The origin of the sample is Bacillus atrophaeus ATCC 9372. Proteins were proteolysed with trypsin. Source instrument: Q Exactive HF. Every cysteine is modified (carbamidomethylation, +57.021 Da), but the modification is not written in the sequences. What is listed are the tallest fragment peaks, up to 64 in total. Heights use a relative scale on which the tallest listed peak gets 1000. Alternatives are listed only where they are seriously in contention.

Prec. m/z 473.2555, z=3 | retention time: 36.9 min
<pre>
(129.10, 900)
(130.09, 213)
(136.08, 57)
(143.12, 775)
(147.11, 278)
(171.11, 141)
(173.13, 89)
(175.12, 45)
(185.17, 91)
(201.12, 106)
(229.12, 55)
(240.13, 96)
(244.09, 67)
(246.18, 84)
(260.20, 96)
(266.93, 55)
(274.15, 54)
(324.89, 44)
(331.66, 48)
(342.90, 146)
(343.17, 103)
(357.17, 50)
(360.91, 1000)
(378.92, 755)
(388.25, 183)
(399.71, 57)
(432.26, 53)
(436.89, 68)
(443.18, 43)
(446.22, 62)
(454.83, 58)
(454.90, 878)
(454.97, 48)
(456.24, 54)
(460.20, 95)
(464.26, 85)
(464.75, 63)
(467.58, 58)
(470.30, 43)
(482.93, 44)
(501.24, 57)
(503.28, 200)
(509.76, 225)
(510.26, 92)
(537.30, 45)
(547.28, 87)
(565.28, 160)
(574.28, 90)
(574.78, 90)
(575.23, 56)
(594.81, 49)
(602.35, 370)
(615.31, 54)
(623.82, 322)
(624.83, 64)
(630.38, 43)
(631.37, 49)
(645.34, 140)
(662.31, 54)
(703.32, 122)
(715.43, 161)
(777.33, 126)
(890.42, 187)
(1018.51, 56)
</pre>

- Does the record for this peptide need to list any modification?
  No reportable modification.

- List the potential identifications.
  KTDDDKLVDGAIK (99%)

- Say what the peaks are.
  y1-H2O = 129.10 | y1-NH3 = 130.09 | y1 = 147.11 | internal DGA = 244.09 | y2 = 260.20 | internal DGAI = 357.17 | y4 = 388.25 | b7-H2O++ = 399.71 | b4-NH3 = 443.18 | b4 = 460.20 | parent-NH3+++ = 467.58 | y5 = 503.28 | b5 = 575.23 | y11++ = 594.81 | y6 = 602.35 | y12++ = 645.34 | b6 = 703.32 | y7 = 715.43
Further peaks fit a co-eluting peptide: GIVEKLDDDREK [z=3] - b2 = 171.11 | y3 = 432.26 | y4 = 547.28 | y5 = 662.31 | y6 = 777.33 | y7 = 890.42 | y8 = 1018.51